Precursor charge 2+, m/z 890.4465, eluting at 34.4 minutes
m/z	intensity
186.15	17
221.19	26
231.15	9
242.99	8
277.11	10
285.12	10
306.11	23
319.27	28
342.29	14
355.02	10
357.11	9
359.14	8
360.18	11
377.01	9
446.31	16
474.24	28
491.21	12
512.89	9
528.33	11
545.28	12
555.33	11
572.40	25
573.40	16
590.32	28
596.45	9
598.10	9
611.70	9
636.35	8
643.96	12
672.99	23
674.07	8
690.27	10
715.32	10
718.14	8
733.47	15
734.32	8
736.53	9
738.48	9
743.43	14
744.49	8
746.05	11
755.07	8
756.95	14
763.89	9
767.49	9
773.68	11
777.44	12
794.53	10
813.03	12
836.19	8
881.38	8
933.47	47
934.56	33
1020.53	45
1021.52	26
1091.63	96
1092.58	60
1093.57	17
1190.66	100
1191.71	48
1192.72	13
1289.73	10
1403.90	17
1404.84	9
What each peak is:
- y3 +SGR, 319.27
- y9, 933.47
- y10 +S, 1020.53
- y11 +A, 1091.63
- y12 +V, 1190.66
- y13 +V, 1289.73
- y14 +N, 1403.90
- b3 +TFG, 306.11
- b5 +AN, 491.21
- b6 +V, 590.32
- y13-18^2, 636.35
- b2-18, 231.15
- b4-18, 359.14
- b5-17, 474.24
- b6-18, 572.40
- b8-17, 743.43
- a2, 221.19
- p-18^2, 881.38
- b8-17+i, 744.49
- y9+i, 934.56
- y10+i, 1021.52
- y11+i, 1092.58
- y12+i, 1191.71
- y14+i, 1404.84
Candidates:
1) TFGANVVASPSTLTN[Deamidated]SGR, 0.95
Mods: deamidation on N15
Monoisotopic mass: 1778.8799 Da
Mass error: -0.8 ppm
Matched intensity: 62%
Cleavages seen: 8 of 17
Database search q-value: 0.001
From protein: Tryptophan synthase beta chain (trpB, B8I614)
Protein positions: 179-196
Species: Ruminiclostridium cellulolyticum
Observed mass: 1778.878 Da

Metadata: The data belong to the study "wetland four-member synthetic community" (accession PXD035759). Recorded for this sample: organism: Ruminiclostridium cellulolyticum + Desulfovibrio vulgaris + Methanospirillum hungatei + Methanosaeta concilii; strain: H10 + Hildenborough + JF-1 + GP6; material: cells (quad-culture cell pellet); medium: modified VM medium with 10 g/L cellulose. Protease: trypsin. MS2 spectra: HCD, acquired on LTQ Orbitrap Elite. MS2 resolution: low (0.5 m/z tolerance).